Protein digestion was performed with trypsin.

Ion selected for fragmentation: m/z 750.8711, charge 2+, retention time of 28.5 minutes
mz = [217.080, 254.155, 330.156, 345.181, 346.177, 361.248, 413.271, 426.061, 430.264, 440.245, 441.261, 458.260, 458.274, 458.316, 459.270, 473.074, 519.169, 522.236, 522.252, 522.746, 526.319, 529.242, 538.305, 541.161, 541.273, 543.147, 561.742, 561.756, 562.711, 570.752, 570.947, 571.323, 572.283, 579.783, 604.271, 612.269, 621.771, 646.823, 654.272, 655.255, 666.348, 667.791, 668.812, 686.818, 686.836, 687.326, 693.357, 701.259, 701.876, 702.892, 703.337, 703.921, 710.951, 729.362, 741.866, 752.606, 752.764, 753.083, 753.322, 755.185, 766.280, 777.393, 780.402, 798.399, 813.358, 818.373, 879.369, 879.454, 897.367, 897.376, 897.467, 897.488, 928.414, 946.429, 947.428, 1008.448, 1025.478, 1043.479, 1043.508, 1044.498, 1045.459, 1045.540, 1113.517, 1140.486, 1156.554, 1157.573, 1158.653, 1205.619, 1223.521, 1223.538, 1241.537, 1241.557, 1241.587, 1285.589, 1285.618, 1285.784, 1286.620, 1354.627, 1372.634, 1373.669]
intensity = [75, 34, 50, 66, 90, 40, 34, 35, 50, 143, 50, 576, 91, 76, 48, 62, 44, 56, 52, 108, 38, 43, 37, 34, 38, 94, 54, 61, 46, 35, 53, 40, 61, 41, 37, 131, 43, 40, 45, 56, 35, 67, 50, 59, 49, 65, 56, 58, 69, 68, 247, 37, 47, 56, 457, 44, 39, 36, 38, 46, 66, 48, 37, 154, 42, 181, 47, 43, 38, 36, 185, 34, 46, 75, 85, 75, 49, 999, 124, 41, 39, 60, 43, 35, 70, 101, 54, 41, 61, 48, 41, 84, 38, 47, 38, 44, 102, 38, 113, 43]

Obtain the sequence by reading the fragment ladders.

Precursor (2+) at m/z 750.8711: neutral mass 1499.728 Da.

y series, read from the C-terminus, starting from water plus a proton (19.018):
y? 361.248: +342.230 = residues not identified by this step
y? 604.271: +243.023 = Y(+79.97)
y? 703.337: +99.066 = V
y? 818.373: +115.036 = D
y? 946.429: +128.056 = Q
y? 1043.479: +97.050 = P
y? 1156.554: +113.075 = L/I
y? 1372.634: +216.080 = maybe D + T, or E + S; order not shown
Spacing between the final y ion and MH+: 128.10 = K

Here is the b series, read from the N-terminus and starting from a proton (1.007):
b? 345.181: +344.174 = residues not identified by this step
b? 458.260: +113.079 = L/I
b? 798.399: +340.139 = residues not identified by this step
b? 897.467: +99.068 = V
b? 1140.486: +243.019 = Y(+79.97)
b? 1241.537: +101.051 = T
b? 1354.627: +113.090 = L/I
Between the last b ion and the whole peptide (MH+ - H2O): 128.10 = K

What the steps support is K<gap 216.080>LPQDVY(ph)TLK; they leave the rest open. Mass does not tell L from I, so L stands for either.

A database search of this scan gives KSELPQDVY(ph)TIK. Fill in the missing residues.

216.080 = SE (calculated 216.075)
Total: 1499.727 Da calculated, 1499.728 Da from the precursor.

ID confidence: 99%
Matched peaks:
1043.479  y8
458.260  b4
741.866  p-H2O(2+)
703.337  y5
897.467  b8
818.373  y6
798.399  b7
440.245  b4-H2O
612.269  b10-H2O(2+)
1372.634  y11
947.428  y7 iso1
217.080  internal SE
946.429  y7
1156.554  y9
701.876  p-H3PO4(2+)
345.181  b3
687.326  y11(2+) iso1
686.818  y11(2+)
561.742  b9-H2O(2+)
522.252  y8(2+)
430.264  a4
668.812  b11-H2O(2+)
1025.478  y8-H2O
1223.538  b10-H2O
928.414  y7-H2O
879.454  b8-H2O
1241.537  b10
361.248  y3
1285.618  y10
1354.627  b11
780.402  b7-H2O
604.271  y4
570.752  b9(2+)
666.348  b6-NH3
1140.486  b9